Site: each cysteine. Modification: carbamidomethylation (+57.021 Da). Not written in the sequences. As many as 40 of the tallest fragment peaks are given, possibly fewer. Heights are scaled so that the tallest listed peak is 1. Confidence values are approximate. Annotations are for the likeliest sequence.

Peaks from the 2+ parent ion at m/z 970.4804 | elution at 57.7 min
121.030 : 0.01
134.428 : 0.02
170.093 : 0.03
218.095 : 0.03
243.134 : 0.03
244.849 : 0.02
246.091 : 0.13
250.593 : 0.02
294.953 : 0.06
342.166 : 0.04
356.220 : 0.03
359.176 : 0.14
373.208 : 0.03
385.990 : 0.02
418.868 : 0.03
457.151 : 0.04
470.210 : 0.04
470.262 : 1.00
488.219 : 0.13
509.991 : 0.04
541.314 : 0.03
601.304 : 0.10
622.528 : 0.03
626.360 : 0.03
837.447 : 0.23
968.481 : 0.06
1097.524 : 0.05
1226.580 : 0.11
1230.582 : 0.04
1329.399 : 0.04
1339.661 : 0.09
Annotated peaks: a2 = 218.095; int LE = 243.134; b2 = 246.091; int LEL = 356.220; b3 = 359.176; y3 = 373.208; b4-H2O = 470.210; y4 = 470.262; b4 = 488.219; b5 = 601.304; y6 = 626.360; y8 = 837.447; y9 = 968.481; y10 = 1097.524; y11 = 1226.580; y12 = 1339.661
Suggested sequence: NMLELLEEMPNGVPPEK
Estimated probability: 99%
Intensity explained: 83%; Bonds covered: 11 of 16; From protein: Cyclin-dependent kinase-like 5 (CDKL5, O76039); Species: Homo sapiens; Precursor neutral mass: 1938.946 Da; Order not shown by the fragments: N1-M2, P10-N11, G12-V13, P15-K17

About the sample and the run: The specimen is from Homo sapiens. The protease used was trypsin. Fragmentation used: HCD.